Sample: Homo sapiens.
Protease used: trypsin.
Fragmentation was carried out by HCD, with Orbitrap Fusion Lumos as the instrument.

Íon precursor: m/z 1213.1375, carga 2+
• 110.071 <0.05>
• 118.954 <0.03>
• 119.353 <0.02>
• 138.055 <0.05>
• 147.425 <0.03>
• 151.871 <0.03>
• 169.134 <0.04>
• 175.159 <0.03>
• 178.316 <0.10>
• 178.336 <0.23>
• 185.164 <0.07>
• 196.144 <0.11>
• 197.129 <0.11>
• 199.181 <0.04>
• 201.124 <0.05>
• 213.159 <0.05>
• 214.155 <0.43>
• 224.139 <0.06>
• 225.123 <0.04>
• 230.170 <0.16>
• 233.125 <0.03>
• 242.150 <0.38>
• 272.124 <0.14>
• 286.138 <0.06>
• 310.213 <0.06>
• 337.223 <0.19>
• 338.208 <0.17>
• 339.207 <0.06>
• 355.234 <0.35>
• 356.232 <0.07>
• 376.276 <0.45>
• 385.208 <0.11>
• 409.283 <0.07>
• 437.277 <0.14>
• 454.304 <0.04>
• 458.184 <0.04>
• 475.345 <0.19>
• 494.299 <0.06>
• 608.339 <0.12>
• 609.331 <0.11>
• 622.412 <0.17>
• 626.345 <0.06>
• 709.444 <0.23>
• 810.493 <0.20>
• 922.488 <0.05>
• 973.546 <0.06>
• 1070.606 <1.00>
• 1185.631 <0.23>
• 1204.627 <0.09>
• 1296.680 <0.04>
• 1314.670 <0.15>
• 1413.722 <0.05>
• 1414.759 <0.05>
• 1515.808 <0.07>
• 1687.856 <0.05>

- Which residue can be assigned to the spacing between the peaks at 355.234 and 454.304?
  For a gap of 99.070, the match is valine (V), with residue mass 99.068.

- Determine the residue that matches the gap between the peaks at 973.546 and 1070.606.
  Observed difference: 97.060. Matching residue: proline (P). Residue mass: 97.053.

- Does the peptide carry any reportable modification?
  Yes, the peptide is modified: a TMT 6/10/11-plex tag on K20.

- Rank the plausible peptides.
  1) QILVGDIGDTVEDPYTSFVK[TMT6plex] (prob. 99%)

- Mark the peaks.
  376.276 is y1 | 475.345 is y2 | 622.412 is y3 | 709.444 is y4 | 810.493 is y5 | 973.546 is y6 | 1070.606 is y7 | 1185.631 is y8 | 1314.670 is y9 | 242.150 is b2 | 355.234 is b3 | 454.304 is b4 | 626.345 is b6 | 1296.680 is y9-H2O | 224.139 is b2-H2O | 225.123 is b2-NH3 | 337.223 is b3-H2O | 338.208 is b3-NH3 | 437.277 is b4-NH3 | 494.299 is b5-NH3 | 608.339 is b6-H2O | 609.331 is b6-NH3 | 214.155 is a2 | 1204.627 is prec-NH3^2 | 185.164 is int(LV-CO) | 201.124 is int(TV) | 213.159 is int(LV) | 272.124 is int(VGD) | 286.138 is int(GDI) | 385.208 is int(LVGD) | 230.170 is intact tag

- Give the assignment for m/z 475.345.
  Identity of m/z 475.345: y2 - the last 2 residues (VK), charge 1+.

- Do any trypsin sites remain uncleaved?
  No missed cleavages.

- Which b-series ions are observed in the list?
  b2, b3, b4 and b6.